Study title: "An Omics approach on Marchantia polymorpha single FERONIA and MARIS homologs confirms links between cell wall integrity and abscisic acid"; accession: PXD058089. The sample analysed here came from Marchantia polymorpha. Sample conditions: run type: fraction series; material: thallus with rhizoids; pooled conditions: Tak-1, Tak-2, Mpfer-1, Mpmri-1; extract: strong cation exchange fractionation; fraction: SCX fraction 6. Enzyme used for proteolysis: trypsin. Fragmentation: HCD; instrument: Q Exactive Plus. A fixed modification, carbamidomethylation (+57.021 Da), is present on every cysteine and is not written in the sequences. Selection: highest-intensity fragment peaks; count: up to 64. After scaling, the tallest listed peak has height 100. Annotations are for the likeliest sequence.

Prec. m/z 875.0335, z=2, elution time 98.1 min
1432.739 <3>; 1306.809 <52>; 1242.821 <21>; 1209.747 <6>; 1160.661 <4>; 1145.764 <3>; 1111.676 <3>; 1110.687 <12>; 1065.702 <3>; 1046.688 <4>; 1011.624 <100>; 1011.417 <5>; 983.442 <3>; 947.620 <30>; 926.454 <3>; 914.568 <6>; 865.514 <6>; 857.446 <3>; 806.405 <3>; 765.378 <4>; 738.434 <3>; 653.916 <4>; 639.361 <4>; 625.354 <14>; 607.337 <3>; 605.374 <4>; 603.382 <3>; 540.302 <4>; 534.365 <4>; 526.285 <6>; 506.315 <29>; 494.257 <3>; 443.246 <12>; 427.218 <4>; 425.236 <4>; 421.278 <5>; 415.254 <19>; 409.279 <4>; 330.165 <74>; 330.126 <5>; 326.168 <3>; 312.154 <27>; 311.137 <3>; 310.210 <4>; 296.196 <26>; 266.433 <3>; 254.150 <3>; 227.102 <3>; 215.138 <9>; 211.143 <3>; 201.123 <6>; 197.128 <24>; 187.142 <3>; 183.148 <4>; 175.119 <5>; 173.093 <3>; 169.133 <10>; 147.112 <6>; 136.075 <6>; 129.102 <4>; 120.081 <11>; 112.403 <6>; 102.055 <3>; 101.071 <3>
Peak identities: {"129.10": "y1-H2O", "147.11": "y1", "183.15": "int(LP-CO)", "187.14": "a2", "197.13": "b2-H2O", "201.12": "y2-NH3", "211.14": "int(LP)", "215.14": "b2", "296.20": "int(PVV)", "310.21": "int(LPV)", "312.15": "b3-H2O", "326.17": "int(DLP)", "330.17": "b3", "409.28": "int(LPVV)", "415.25": "a4", "421.28": "int(PPII)", "425.24": "b4-H2O", "427.22": "int(TDLP)", "443.25": "b4", "506.32": "y9^2+", "534.37": "int(PPIII)", "540.30": "b5", "603.38": "int(PVVPPI)", "605.37": "y11^2+", "639.36": "b6", "653.92": "y12^2+", "738.43": "b7", "914.57": "y8", "947.62": "y9-CH4SO", "1011.62": "y9", "1046.69": "y10-CH4SO", "1110.69": "y10", "1145.76": "y11-CH4SO", "1209.75": "y11", "1306.81": "y12"}
Proposed peptide: ITDLPVVPPIIIM(ox)LAK
Conf.: 99%
Mods: oxidation on M13 | Formula: C83H145N17O21S | Calculated monoisotopic mass: 1748.0522 Da | Precursor mass error: +0.2 ppm | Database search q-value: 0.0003 | Protein match: 4-coumarate--CoA ligase (AXG93_1513s1030, A0A176W9L3) | Species: Marchantia polymorpha | Measured neutral mass: 1748.052 Da | Order taken from the database: I1-T2, P9-A15